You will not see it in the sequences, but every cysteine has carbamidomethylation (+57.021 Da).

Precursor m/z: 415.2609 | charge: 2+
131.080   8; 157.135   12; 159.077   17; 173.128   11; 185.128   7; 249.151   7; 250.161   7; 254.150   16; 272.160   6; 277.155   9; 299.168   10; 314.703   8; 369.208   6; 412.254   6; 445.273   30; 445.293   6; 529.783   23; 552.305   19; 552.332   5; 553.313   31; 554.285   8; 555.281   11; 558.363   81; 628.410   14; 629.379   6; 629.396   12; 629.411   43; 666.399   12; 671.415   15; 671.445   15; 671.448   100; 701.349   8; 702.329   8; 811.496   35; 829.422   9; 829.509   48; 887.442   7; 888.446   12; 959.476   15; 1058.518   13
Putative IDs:
#1 GTLINAIK 0.90
Molecular formula: C37H68N10O11
Intensity explained: 34%
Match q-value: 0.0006
Protein match: Glutathione peroxidase (D915_006815, A0A4E0RWQ5)
Measured neutral mass: 828.507 Da
Order taken from the database: G1-T2, N5-K8
Annotated peaks:
- a2+, 131.08
- b2+, 159.08
- b3-H2O+, 254.15
- b3+, 272.16
- internal LINA, 412.25
- y4+, 445.27
- b6-H2O+, 552.31
- y5+, 558.36
- y6+, 671.45
- p+, 829.51

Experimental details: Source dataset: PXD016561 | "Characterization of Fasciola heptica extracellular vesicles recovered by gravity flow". The sample was prepared from Fasciola hepatica. Sample details: material: extracellular vesicles from excretory-secretory products; time: adult stage, 5 h culture; extract: gravity flow dialysis isolation. The digest was prepared with trypsin.